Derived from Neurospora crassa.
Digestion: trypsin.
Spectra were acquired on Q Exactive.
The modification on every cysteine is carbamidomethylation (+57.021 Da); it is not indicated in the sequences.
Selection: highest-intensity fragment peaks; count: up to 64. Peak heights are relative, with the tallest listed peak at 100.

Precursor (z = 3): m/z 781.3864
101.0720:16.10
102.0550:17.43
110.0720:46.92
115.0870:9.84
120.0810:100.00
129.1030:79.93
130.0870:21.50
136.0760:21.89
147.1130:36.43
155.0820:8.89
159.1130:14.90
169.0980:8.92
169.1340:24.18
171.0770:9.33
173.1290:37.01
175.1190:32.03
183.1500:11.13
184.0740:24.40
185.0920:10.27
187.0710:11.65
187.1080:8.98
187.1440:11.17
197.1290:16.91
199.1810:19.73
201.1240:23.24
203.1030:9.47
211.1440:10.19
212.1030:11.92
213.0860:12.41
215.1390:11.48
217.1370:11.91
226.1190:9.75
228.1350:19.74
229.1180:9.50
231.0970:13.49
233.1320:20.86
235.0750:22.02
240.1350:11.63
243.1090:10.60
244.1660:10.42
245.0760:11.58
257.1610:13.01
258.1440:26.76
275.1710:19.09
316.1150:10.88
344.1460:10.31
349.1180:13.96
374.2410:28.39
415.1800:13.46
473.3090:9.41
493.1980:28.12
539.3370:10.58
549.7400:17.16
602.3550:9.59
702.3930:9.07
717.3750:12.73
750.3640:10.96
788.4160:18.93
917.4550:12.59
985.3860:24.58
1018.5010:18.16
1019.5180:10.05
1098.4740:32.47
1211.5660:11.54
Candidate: M[+15.9949]SNPCHIELILTEADEVVQK - very strong, 99%
Modifications: oxidation on M1
Calculated monoisotopic mass: 2341.1294 Da
Error: +3.4 ppm
Share of listed intensity explained: 49%
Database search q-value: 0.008
Specificity: one end was not made by the enzyme
Stretches of unproven order: M1-S2, P4-E8
Explained peaks:
- immonium Q, 101.0720
- immonium E, 102.0550
- immonium H, 110.0720
- y_1-H2O, 129.1030
- y_1-NH3, 130.0870
- y_1, 147.1130
- b_2-CH4SO, 171.0770
- b_2, 235.0750
- y_2-H2O, 257.1610
- y_2-NH3, 258.1440
- y_2, 275.1710
- int EAD, 316.1150
- int DEV, 344.1460
- b_3, 349.1180
- y_3, 374.2410
- int ADEV, 415.1800
- y_4, 473.3090
- b_8^2, 493.1980
- b_9^2, 549.7400
- y_5, 602.3550
- y_6, 717.3750
- int PCHIEL, 750.3640
- y_7, 788.4160
- y_8, 917.4550
- b_8, 985.3860
- y_9, 1018.5010
- b_9, 1098.4740
- b_10, 1211.5660